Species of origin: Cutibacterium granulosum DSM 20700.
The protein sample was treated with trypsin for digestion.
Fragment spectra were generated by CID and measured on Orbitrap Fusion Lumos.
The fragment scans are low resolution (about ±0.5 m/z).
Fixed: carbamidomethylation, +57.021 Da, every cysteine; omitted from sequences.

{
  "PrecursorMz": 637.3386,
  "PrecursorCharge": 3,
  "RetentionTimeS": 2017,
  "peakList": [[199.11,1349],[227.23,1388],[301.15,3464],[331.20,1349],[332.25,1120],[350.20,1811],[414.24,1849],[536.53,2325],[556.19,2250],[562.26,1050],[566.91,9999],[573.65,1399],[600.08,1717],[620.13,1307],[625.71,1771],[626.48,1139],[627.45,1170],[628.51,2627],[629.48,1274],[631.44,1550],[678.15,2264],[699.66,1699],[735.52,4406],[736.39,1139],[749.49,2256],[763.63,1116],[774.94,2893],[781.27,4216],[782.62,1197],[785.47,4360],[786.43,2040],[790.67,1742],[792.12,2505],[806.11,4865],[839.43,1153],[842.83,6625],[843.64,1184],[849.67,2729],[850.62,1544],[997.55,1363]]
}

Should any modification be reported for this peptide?
No modification to report.

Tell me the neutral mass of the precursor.
1908.994 Da. Working: subtract the proton mass 1.00728 from the m/z, then multiply by 3.

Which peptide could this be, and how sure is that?
LVHYNPDSAKPELDIAK
Conf.: 0.99

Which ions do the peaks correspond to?
y15^3	566.91
y7	785.47
y14^2	781.27
y15^2	849.67
y10^2	536.53
y7+i	786.43
b3	350.20
b14^2	790.67
y13^2	699.66
prec-H2O^3	631.44
b9	997.55
y3	331.20
b5	627.45
b7	839.43

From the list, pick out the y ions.
y3, y7, y10, y13, y14 and y15.

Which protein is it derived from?
Family 5 extracellular solute-binding protein (H641_04956, U1GFC8), residues 84 to 100 (shared; other genes: 1).